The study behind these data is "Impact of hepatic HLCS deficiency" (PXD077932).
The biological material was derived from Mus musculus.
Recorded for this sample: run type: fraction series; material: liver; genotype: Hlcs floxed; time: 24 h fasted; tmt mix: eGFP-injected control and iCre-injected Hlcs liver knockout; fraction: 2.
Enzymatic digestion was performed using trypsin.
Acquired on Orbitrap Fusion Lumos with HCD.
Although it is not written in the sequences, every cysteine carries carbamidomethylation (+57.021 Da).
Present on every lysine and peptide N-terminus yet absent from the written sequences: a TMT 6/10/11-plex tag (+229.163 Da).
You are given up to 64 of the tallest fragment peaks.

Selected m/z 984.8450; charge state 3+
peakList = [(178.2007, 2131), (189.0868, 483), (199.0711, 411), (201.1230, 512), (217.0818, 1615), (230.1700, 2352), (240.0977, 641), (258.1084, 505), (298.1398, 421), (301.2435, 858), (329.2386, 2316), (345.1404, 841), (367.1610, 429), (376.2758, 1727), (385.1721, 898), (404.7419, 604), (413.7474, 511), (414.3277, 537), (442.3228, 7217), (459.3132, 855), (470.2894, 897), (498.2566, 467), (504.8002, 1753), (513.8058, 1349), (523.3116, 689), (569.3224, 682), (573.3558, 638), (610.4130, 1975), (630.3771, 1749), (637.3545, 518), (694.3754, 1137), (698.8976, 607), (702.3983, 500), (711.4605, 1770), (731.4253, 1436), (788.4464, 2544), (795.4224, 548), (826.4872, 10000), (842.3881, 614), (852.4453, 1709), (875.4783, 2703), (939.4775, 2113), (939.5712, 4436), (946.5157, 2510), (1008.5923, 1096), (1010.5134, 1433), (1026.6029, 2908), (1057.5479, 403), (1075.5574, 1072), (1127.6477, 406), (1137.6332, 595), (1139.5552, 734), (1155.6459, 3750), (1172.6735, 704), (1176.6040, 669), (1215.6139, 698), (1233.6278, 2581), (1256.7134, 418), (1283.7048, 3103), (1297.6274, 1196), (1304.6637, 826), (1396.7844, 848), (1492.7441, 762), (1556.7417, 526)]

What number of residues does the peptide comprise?
Number of residues: 25.

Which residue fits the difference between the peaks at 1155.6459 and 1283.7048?
Gap of 128.0589 observed, consistent with residue mass 128.0586 for glutamine (Q).

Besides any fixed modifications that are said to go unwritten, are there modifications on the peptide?
Affirmative: oxidation on M24.

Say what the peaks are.
- 826.49: b6
- 442.32: b2
- 939.57: b7
- 1155.65: b9
- 1283.70: b10
- 1026.60: b8
- 875.48: y7-CH4SO
- 1233.63: y11-CH4SO
- 788.45: y6-CH4SO
- 946.52: y8-CH4SO
- 230.17: tag ion
- 329.24: b1
- 939.48: y7
- 610.41: b4
- 711.46: b5
- 630.38: y4-CH4SO
- 376.28: y1
- 852.45: y6
- 217.08: int(TD)
- 731.43: y5-CH4SO
- 1010.51: y8
- 1297.63: y11
- 694.38: y4
- 1008.59: b8-H2O
- 1075.56: y9-CH4SO
- 385.17: int(PATD)
- 301.24: a1
- 459.31: y2-CH4SO
- 1396.78: b11
- 345.14: int(SEQ)
- 1304.66: y12-CH4SO
- 1492.74: y14-CH4SO
- 1139.56: y9
- 523.31: y2
- 1176.60: y10-CH4SO
- 240.10: int(EQ-H2O)
- 573.36: y3-CH4SO
- 1137.63: b9-H2O
- 795.42: y5
- 414.33: a2
- 1556.74: y14
- 637.35: y3
- 201.12: int(LS)
- 258.11: int(EQ)
- 189.09: int(ST)
- 498.26: int(PATDL)
- 199.07: int(TD-H2O)
- 1127.65: a9

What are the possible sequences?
{"VIPATDLSEQISTAGTEASGTGNM(+15.99)K": "99%"}

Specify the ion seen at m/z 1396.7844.
The ion b11 accounts for m/z 1396.7844: the first 11 residues (VIPATDLSEQI), charge 1+.

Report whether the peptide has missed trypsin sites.
Zero missed sites.

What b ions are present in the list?
b1, b2, b4, b5, b6, b7, b8, b9, b10 and b11.